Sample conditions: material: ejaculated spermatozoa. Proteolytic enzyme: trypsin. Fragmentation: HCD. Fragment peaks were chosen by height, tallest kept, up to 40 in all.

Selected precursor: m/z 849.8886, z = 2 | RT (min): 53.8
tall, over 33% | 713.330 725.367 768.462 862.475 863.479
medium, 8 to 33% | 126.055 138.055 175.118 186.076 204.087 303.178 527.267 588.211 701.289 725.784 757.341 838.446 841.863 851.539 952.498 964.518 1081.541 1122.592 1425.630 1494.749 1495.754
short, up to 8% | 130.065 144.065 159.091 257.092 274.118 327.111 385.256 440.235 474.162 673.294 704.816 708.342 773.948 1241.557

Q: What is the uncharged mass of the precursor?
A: Take the m/z, subtract 1.00728, multiply what remains by 2, and you get 1697.763 Da.

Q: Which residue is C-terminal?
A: R, that is, arginine.

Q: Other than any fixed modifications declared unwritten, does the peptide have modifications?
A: Yes, the peptide has carbamidomethylation on C5.

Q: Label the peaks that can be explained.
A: 159.091 [immonium W]; 175.118 [y1]; 274.118 [b2]; 303.178 [y2]; 440.235 [y3]; 474.162 [PSC[Carbamidomethyl]E internal]; 527.267 [y4]; 701.289 [PSC[Carbamidomethyl]ENL internal]; 704.816 [y12-NH3 2+]; 708.342 [y6-NH3]; 713.330 [y12 2+]; 725.367 [y6]; 838.446 [y7]; 952.498 [y8]; 1081.541 [y9]; 1241.557 [y10]; 1425.630 [y12]

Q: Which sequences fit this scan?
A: WSPSC[Carbamidomethyl]ENLPTSHQR
Reliability: almost certain, 99%
Runners-up: none

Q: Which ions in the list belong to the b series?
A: b2.

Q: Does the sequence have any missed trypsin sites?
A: Zero missed sites.